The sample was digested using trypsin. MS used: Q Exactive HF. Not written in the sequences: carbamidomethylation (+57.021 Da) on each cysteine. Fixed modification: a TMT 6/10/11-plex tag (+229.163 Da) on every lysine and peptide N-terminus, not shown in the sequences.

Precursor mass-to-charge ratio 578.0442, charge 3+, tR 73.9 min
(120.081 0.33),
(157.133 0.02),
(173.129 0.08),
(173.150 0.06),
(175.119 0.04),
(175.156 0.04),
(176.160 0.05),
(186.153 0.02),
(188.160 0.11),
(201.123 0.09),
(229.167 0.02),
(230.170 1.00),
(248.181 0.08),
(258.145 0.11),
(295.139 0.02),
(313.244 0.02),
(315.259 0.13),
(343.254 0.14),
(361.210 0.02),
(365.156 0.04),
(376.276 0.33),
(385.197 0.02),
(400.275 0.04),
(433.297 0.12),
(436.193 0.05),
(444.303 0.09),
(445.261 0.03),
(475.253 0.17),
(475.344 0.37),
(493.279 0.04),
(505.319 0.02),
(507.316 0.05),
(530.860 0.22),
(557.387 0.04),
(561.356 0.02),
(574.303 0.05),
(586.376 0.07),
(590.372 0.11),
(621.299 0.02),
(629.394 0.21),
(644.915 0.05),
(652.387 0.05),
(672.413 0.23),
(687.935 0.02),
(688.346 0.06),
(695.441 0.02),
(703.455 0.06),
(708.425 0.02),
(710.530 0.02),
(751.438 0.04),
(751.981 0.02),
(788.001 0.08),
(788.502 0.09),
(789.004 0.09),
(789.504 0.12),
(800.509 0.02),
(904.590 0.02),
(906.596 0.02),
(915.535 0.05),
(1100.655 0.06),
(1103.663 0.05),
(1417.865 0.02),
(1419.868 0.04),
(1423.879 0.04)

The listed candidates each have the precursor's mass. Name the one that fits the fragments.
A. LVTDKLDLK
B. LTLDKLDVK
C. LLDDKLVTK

The answer is B. Matching b and y ions: 3 for A, 12 for B and 3 for C.

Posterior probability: 99%
Ion assignments: 230.170 (tag ion) | 475.344 (y2) | 376.276 (y1) | 672.413 (b4) | 530.860 (y5++) | 629.394 (b7++) | 343.254 (b1) | 315.259 (a1) | 590.372 (y3) | 444.303 (b2) | 586.376 (internal LDK) | 703.455 (y4) | 644.915 (y7++) | 557.387 (b3) | 695.441 (y8++)